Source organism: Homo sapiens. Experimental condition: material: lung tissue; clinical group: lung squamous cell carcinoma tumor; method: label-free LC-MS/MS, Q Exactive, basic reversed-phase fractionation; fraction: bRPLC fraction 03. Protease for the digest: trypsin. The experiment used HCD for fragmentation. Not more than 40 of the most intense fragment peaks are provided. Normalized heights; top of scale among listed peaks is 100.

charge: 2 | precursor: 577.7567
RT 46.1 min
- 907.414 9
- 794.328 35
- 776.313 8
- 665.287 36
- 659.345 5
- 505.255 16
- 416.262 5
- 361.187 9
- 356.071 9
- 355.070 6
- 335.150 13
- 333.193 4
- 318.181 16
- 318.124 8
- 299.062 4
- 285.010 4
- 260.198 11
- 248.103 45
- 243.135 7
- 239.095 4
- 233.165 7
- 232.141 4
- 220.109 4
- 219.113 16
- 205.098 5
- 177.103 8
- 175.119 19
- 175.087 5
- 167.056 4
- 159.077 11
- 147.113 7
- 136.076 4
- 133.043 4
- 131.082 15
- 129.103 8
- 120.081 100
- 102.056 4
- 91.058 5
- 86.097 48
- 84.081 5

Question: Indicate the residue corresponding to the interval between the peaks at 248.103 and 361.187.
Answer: Measured gap 113.084 versus residue mass 113.084: a match to leucine or isoleucine (L/I).

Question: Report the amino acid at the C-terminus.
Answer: R, that is, arginine.

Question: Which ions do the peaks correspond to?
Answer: y1 +R (175.119), y2 +C(cam) (335.150), y4 +GI (505.255), y5 +C(cam) (665.287), y6 +E (794.328), y7 +L (907.414), b2 +(carb)-GF (248.103), b3 +L (361.187), y2-NH3 (318.124), y6-H2O (776.313), a2 (220.109), a3 (333.193), LE internal (243.135), imm L/I (86.097), imm E (102.056), imm F (120.081), imm C(cam) (133.043)

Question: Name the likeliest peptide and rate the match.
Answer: (carb)-GFLEC(cam)GIC(cam)R (99%)

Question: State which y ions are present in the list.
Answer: y1, y2, y4, y5, y6 and y7.